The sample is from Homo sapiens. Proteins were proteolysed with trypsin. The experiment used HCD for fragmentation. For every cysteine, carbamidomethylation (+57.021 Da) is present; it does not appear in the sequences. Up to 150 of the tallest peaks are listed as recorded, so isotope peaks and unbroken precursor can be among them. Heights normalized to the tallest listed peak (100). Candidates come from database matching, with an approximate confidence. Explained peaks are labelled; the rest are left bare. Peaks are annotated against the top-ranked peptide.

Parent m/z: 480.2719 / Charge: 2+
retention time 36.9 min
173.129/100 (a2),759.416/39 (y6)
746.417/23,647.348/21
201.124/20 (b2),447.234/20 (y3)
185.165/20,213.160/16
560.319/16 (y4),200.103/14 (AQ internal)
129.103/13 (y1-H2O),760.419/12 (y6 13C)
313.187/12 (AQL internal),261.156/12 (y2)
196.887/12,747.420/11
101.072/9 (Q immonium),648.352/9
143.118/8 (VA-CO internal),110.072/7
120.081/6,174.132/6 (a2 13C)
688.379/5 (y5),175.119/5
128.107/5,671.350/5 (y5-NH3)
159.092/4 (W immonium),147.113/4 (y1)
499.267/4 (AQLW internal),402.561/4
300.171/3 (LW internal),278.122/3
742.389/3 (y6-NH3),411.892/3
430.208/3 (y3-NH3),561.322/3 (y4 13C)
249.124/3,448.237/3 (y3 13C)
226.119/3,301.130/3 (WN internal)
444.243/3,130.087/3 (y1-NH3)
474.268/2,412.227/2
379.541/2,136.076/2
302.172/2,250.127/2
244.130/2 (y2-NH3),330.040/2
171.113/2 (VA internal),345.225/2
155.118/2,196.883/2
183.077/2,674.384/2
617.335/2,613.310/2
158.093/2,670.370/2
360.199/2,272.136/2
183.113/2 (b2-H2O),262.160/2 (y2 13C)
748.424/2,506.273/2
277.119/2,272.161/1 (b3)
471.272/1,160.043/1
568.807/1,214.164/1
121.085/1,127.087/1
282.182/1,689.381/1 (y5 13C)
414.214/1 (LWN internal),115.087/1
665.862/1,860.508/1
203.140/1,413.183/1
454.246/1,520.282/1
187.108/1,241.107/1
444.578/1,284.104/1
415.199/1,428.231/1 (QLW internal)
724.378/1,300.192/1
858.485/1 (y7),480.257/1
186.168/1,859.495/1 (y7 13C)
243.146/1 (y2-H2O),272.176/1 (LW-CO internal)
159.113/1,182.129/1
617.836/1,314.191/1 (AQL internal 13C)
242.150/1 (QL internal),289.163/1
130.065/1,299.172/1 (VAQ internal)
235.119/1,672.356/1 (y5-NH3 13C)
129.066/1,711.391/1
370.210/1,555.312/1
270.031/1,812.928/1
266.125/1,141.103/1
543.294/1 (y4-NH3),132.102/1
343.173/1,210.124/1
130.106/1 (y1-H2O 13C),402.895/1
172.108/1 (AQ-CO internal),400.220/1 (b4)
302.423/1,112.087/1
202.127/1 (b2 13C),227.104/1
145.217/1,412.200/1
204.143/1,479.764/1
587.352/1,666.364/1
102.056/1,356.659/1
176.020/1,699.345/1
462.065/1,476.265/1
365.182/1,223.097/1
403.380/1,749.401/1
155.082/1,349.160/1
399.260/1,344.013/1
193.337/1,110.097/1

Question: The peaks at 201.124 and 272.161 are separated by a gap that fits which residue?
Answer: A difference of 71.037 is observed; it matches alanine (A), residue mass 71.037.

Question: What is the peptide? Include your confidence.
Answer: TVAQLWNK (prob. 99%)

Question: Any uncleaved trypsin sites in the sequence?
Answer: No.

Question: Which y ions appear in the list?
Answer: y1, y2, y3, y4, y5, y6 and y7.